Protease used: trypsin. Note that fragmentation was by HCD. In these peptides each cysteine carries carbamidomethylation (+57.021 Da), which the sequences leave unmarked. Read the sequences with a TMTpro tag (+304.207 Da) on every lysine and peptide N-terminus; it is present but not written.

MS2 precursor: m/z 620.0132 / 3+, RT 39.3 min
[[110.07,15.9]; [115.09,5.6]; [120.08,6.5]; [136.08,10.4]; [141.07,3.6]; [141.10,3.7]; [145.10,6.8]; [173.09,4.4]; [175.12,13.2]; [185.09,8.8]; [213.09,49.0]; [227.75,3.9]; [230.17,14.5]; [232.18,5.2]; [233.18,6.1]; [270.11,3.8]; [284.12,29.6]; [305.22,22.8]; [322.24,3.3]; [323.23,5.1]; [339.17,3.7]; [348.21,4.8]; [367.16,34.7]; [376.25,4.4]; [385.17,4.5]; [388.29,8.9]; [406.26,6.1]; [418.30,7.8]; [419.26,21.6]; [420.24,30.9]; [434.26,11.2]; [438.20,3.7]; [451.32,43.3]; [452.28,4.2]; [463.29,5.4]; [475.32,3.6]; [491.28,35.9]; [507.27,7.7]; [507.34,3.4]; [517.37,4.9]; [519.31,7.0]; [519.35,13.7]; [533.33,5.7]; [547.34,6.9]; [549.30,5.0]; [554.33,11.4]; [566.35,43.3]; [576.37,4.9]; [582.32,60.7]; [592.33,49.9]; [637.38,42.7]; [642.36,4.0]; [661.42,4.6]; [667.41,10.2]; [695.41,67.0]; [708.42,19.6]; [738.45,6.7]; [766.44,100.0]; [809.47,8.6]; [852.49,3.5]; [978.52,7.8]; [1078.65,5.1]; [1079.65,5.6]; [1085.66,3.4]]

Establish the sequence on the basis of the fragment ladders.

Precursor at m/z 620.0132 and 3+, hence neutral mass 1857.018 Da.

y ladder as read from the C-terminus, with water plus a proton (19.018) as the base:
y1 451.32: +432.30 = K(+304.21)
y2 566.35: +115.03 = D
y3 637.38: +71.03 = A
y4 708.42: +71.04 = A
y5 809.47: +101.05 = T
Spacing between the final y ion and MH+: 1048.56 = residues left unassigned

The b ladder begins at 1.007 (a proton) and is read from the N-terminus:
b1 419.26: +418.25 = N with the terminal +304.21
b2 582.32: +163.06 = Y
b3 695.41: +113.09 = L/I
b4 766.44: +71.03 = A
b6 978.52: +212.08 = a gap that fits D + P (order open)

The complement of y 809.47 lies 71.04 from b 978.52: A

The steps fix NYLA[212.08 Da]ATAADK, where a mass stands for residues that they leave open. Mass does not tell L from I, so L stands for either.

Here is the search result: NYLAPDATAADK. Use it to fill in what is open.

212.08 Da is PD, whose residues add up to 212.080.
Calculated mass 1857.013 Da; observed 1857.018 Da.

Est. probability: 99%
Assignments:
| m/z | ion |
|---|---|
| 766.44 | b4 |
| 695.41 | b3 |
| 582.32 | b2 |
| 213.09 | int. PD |
| 566.35 | y2 |
| 451.32 | y1 |
| 637.38 | y3 |
| 284.12 | int. APD |
| 305.22 | tag ion |
| 419.26 | b1 |
| 708.42 | y4 |
| 554.33 | a2 |
| 136.08 | imm. Y |
| 667.41 | a3 |
| 185.09 | int. PD-28 |
| 809.47 | y5 |
| 978.52 | b6 |
| 145.10 | int. AT-28 |
| 738.45 | a4 |
| 385.17 | int. PDAT |
| 173.09 | int. AT |